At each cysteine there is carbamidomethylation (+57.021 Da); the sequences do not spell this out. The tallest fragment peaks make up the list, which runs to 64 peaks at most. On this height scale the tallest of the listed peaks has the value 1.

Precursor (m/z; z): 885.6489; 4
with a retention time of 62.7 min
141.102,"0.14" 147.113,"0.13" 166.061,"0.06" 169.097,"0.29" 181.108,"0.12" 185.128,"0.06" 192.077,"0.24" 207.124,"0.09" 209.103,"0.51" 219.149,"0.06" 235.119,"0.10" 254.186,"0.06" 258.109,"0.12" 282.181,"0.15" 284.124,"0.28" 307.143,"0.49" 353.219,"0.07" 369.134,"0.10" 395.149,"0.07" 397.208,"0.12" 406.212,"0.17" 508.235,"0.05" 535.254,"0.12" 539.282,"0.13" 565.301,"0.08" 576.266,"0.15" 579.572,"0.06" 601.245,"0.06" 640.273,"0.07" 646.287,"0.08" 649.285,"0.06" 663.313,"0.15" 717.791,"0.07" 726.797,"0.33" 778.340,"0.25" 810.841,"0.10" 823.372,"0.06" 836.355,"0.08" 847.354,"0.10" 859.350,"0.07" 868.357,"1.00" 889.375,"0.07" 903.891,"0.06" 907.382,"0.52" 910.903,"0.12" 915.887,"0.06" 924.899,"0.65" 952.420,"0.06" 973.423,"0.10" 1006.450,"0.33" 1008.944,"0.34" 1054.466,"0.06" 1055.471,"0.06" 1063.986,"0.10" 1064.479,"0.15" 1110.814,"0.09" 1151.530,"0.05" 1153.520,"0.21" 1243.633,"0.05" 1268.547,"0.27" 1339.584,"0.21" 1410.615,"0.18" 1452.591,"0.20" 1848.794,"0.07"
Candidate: no peptide assigned
Measured neutral mass: 3538.566 Da

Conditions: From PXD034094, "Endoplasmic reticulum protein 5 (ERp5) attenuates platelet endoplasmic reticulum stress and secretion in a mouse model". The sample derives from Mus musculus. The study asks how loss of the intracellular protein disulphide isomerase ERp5 (Pdia6) affects platelet ER stress and secretion, using mice with a platelet-specific ERp5 knockout (Pf4Cre+/ERp5fl/fl) and wild-type controls. Platelet lysates and thrombin-activated releasates were profiled by label-free proteomics. Washed mouse platelets stimulated with thrombin (0.5 U/ml, 5 min); releasate and pellet lysed in SDC, reduced, alkylated, trypsin-digested, StageTip cleanup; nanoLC C18 50 cm, 70 min gradient, Orbitrap DDA top-20 HCD. The protein sample was treated with trypsin for digestion. Measured on Q Exactive HF (HCD).